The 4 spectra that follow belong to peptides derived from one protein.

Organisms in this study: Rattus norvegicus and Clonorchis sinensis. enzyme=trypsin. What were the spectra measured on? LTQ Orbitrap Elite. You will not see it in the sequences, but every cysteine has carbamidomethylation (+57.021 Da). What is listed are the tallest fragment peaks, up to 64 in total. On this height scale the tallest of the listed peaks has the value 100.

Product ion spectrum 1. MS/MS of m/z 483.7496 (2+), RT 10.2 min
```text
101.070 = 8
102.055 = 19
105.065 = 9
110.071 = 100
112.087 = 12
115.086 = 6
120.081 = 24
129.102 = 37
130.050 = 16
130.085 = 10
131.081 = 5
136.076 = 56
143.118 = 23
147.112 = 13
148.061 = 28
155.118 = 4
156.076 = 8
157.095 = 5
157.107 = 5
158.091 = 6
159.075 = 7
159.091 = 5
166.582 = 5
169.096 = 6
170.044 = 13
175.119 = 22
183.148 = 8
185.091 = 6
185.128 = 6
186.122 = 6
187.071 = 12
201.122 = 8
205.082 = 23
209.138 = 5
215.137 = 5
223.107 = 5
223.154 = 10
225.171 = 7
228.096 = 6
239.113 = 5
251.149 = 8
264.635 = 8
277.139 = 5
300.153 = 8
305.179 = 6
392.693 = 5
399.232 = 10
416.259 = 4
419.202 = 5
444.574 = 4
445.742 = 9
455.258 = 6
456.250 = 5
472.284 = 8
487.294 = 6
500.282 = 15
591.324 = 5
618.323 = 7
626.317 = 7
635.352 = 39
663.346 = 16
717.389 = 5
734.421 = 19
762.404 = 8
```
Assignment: RIETYVGE, probability 0.99
Fragment annotation:
102.055  Imm-E
112.087  Imm-R-NH3
130.050  y1-H2O+
136.076  Imm-Y
148.061  y1+
187.071  y2-H2O+
205.082  y2+
399.232  b3+
472.284  a4+
500.282  b4+
635.352  a5+
663.346  b5+
734.421  a6+
762.404  b6+

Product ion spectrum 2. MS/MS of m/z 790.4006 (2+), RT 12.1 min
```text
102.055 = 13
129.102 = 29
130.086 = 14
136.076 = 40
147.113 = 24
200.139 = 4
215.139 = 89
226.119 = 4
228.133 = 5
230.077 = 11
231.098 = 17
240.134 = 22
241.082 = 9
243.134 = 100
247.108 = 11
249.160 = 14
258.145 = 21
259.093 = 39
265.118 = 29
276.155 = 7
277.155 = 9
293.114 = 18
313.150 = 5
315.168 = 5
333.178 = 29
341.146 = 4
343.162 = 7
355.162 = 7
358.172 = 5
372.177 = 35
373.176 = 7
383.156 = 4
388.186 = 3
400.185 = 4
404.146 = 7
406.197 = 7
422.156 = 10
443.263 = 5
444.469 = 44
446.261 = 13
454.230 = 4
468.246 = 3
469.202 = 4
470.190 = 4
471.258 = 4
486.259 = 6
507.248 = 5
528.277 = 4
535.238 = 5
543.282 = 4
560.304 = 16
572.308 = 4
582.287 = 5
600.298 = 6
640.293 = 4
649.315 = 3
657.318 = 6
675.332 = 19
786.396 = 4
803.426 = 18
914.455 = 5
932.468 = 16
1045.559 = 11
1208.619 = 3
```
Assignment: IEEYLEKDNLGEK, probability 0.99
Fragment annotation:
102.055  Imm-E
129.102  y1-H2O+
130.086  y1-NH3+
136.076  Imm-Y
147.113  y1+
200.139  internal NL-CO
215.139  a2+
228.133  internal NL
230.077  internal DN
231.098  internal EE-CO
241.082  internal EE-H2O
243.134  b2+
249.160  internal YL-CO
258.145  y2-H2O+
259.093  internal EE
265.118  internal EY-CO
276.155  y2+
277.155  internal YL
293.114  internal EY
315.168  y3-H2O+
333.178  y3+
343.162  internal DNL
358.172  internal KDN
372.177  b3+
388.186  internal EYL-H2O
400.185  internal DNLG
404.146  internal EEY-H2O
406.197  internal EYL
422.156  internal EEY
446.261  y4+
471.258  internal KDNL
486.259  internal LEKD
507.248  a4+
535.238  b4+
543.282  y5-NH3+
560.304  y5+
657.318  y6-H2O+
675.332  y6+
786.396  y7-NH3+
803.426  y7+
914.455  y8-H2O+
932.468  y8+
1045.559  y9+
1208.619  y10+

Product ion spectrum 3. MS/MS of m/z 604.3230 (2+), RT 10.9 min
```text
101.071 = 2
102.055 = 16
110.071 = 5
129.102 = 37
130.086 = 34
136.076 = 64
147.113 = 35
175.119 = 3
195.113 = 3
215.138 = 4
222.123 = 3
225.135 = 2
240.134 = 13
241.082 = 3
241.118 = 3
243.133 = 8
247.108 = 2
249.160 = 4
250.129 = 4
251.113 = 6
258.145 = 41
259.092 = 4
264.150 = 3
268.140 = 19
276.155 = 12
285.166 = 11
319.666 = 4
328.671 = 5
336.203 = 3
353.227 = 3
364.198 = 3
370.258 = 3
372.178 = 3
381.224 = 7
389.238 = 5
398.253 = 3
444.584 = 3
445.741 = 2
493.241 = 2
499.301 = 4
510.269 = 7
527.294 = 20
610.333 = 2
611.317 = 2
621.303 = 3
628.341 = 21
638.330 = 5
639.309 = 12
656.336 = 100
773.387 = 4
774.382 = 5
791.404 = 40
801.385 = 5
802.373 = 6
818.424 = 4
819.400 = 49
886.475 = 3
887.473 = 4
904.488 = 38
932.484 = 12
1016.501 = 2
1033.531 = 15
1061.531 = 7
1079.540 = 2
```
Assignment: QRIEEYLEK, probability 0.99
Fragment annotation:
101.071  a1+
102.055  Imm-E
129.102  y1-H2O+
130.086  y1-NH3+
136.076  Imm-Y
147.113  y1+
215.138  internal IE-CO
241.082  internal EE-H2O
243.133  internal IE
258.145  y2-H2O+
259.092  internal EE
264.150  b4++
268.140  b2-NH3+
276.155  y2+
285.166  b2+
319.666  b5-H2O++
328.671  b5++
370.258  a3+
372.178  internal IEE
381.224  b3-NH3+
389.238  y3+
398.253  b3+
499.301  a4+
510.269  b4-NH3+
527.294  b4+
628.341  a5+
638.330  b5-H2O+
639.309  b5-NH3+
656.336  b5+
791.404  a6+
801.385  b6-H2O+
802.373  b6-NH3+
819.400  b6+
904.488  a7+
932.484  b7+
1033.531  a8+
1061.531  b8+

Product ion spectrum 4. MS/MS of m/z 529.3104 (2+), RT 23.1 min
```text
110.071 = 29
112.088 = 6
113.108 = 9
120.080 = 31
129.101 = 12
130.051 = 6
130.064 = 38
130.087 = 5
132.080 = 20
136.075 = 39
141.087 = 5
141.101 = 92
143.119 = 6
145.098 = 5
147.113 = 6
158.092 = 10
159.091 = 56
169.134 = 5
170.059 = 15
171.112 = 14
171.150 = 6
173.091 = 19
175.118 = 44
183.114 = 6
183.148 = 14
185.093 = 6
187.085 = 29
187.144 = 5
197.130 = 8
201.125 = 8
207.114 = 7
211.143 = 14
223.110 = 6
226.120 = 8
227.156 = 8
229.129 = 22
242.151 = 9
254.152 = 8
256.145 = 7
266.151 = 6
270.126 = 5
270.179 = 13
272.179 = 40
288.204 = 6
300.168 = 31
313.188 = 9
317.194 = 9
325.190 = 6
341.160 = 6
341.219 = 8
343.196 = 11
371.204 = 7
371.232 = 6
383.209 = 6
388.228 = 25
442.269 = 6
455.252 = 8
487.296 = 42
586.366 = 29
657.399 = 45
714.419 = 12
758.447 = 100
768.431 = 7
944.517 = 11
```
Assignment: LWTAVVAAAR, probability 0.99
Fragment annotation:
112.088  Imm-R-NH3
143.119  internal AV-CO
158.092  y1-NH3+
159.091  Imm-W
171.112  internal AV
173.091  internal TA
175.118  y1+
229.129  y2-NH3+
270.179  internal AVV
300.168  b2+
313.188  internal VAAA
317.194  y3+
371.204  y4-NH3+
383.209  b3-H2O+
388.228  y4+
487.296  y5+
586.366  y6+
657.399  y7+
758.447  y8+
944.517  y9+

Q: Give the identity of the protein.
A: Uncharacterized protein (CSKR_200262, Q8MXC3, Clonorchis sinensis).

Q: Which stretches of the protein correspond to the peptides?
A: LWTAVVAAAR (37-46), QRIEEYLEK (54-62), IEEYLEKDNLGEK (56-68), RIETYVGE (83-90).

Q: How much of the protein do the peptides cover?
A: Sequence coverage: 33/90 residues, 37%.